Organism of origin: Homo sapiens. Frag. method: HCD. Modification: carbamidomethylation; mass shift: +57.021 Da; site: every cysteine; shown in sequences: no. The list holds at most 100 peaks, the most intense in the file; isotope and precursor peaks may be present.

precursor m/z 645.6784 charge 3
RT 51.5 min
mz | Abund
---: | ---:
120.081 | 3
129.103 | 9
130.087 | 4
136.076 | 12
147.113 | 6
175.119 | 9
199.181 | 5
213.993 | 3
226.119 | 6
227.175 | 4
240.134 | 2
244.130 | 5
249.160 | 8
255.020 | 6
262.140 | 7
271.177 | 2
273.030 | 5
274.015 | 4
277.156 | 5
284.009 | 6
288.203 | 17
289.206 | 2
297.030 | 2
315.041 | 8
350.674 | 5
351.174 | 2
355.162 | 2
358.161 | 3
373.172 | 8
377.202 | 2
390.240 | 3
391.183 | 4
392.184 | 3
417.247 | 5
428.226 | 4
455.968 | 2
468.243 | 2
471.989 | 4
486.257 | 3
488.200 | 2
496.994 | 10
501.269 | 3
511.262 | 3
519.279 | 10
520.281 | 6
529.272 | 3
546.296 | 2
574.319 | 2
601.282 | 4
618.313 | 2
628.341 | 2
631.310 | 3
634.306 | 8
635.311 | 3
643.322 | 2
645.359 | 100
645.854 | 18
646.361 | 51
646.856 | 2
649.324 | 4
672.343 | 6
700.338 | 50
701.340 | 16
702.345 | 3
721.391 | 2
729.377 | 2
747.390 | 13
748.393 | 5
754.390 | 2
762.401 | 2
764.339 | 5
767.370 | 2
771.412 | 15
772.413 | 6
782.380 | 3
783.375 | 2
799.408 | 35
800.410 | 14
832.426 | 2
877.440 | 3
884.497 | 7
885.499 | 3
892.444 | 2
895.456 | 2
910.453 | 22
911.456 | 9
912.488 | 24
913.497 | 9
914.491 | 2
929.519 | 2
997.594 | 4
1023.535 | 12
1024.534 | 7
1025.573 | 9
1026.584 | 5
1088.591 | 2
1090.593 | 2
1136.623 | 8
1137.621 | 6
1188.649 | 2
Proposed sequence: REAATNGVLLYLDKEDK 99%
Modifications: none
Monoisotopic mass: 1934.0109 Da
Matched intensity: 57%
Cleavages seen: 13 of 16
Measured neutral mass: 1934.013 Da
Order not shown by the fragments: R1-A4
Peaks accounted for: 129.103: y1-H2O; 130.087: y1-NH3; 136.076: imm. Y; 147.113: y1; 199.181: int(LL-CO); 227.175: int(LL); 244.130: y2-H2O; 249.160: int(LY-CO); 262.140: y2; 277.156: int(LY); 350.674: b7++; 351.174: b7++ isotope; 373.172: y3-H2O; 390.240: int(LLY); 391.183: y3; 392.184: int(YLD); 428.226: b4; 486.257: int(LDKE); 488.200: int(DKED); 501.269: y4-H2O; 511.262: b5-H2O; 519.279: y4; 520.281: int(YLDK); 529.272: b5; 634.306: y5; 635.311: y5 isotope; 643.322: b6; 672.343: a7; 700.338: b7; 701.340: b7 isotope; 702.345: b7 2nd isotope; 729.377: y6-H2O; 747.390: y6; 748.393: y6 isotope; 771.412: a8; 772.413: a8 isotope; 782.380: b8-NH3; 799.408: b8; 800.410: b8 isotope; 884.497: a9; 885.499: a9 isotope; 892.444: y7-H2O; 895.456: b9-NH3; 910.453: y7; 911.456: y7 isotope; 912.488: b9; 913.497: b9 isotope; 1023.535: y8; 1024.534: y8 isotope; 1025.573: b10; 1026.584: b10 isotope; 1136.623: y9; 1137.621: y9 isotope; 1188.649: b11